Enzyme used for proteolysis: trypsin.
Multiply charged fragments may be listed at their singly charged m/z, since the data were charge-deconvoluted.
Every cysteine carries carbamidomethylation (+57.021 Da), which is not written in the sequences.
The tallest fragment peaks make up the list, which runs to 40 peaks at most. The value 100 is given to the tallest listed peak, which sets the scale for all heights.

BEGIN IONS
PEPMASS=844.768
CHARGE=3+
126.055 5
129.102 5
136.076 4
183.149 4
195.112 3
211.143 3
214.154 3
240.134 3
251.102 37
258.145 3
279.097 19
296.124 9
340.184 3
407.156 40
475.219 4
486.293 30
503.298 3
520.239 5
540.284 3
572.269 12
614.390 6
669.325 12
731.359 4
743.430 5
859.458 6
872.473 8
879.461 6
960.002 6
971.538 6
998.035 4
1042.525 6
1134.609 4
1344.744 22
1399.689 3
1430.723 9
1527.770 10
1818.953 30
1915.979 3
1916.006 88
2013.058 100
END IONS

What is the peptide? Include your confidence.
DYQLPPPTFEPLYVEEKPIEK - 0.99

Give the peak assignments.
2013.058: y17 | 1916.006: y16 | 407.156: b3 | 251.102: a2 | 1818.953: y15 | 486.293: y4 | 1344.744: y11 | 279.097: b2 | 572.269: int PPTFE | 669.325: int PPPTFE | 872.473: y7 | 614.390: y5 | 971.538: y8 | 129.102: y1-H2O | 520.239: b4 | 743.430: y6 | 475.219: int PTFE | 731.359: int PLYVEE | 998.035: y17-H2O++ | 183.149: int LP-CO | 136.076: Imm-Y | 1134.609: y9 | 258.145: y2-H2O | 195.112: int PP | 340.184: int EPL | 211.143: int LP | 540.284: int PPPTF

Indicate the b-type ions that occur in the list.
b2, b3 and b4.

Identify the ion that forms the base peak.
The signal at m/z 2013.058 corresponds to y17, namely the last 17 residues (PPPTFEPLYVEEKPIEK), charge 1+.

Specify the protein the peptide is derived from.
MICOS complex subunit MIC60 (LOC113494706, A0A7E5VKW5, Trichoplusia ni), residues 160 to 180.